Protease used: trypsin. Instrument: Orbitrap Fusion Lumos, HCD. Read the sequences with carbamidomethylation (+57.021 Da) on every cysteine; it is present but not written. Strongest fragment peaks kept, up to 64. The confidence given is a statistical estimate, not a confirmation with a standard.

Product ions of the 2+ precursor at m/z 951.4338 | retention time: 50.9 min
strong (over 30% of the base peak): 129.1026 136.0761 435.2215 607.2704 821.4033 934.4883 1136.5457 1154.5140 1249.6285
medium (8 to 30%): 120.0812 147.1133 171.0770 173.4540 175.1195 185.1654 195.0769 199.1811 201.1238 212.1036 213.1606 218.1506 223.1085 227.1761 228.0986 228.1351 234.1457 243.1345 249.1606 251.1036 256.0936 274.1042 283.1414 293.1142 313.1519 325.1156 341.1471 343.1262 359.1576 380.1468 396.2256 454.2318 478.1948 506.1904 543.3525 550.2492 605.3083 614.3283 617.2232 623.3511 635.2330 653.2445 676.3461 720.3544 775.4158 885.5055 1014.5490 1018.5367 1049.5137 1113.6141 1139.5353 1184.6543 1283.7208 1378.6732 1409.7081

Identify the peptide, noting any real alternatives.
#1 DGTSYEISDITLGDSNSK [confident, 99%]

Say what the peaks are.
y1 = 147.1133 | y2 = 234.1457 | y4 = 435.2215 | y5 = 550.2492 | y6 = 607.2704 | y7 = 720.3544 | y8 = 821.4033 | y9 = 934.4883 | y10 = 1049.5137 | y11 = 1136.5457 | y12 = 1249.6285 | y13 = 1378.6732 | b3 = 274.1042 | b6 = 653.2445 | y1-H2O = 129.1026 | b3-H2O = 256.0936 | b4-H2O = 343.1262 | b5-H2O = 506.1904 | b6-H2O = 635.2330 | internal-IS = 201.1238 | internal-SY-CO = 223.1085 | internal-EI = 243.1345 | internal-SY = 251.1036 | internal-YE = 293.1142 | internal-SYE = 380.1468 | imm(Y) = 136.0761

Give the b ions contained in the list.
b3 and b6.

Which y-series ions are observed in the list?
y1, y2, y4, y5, y6, y7, y8, y9, y10, y11, y12 and y13.

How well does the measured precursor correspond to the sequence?
-0.4 ppm, based on a calculated m/z of 951.4342.

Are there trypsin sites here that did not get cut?
No site was missed.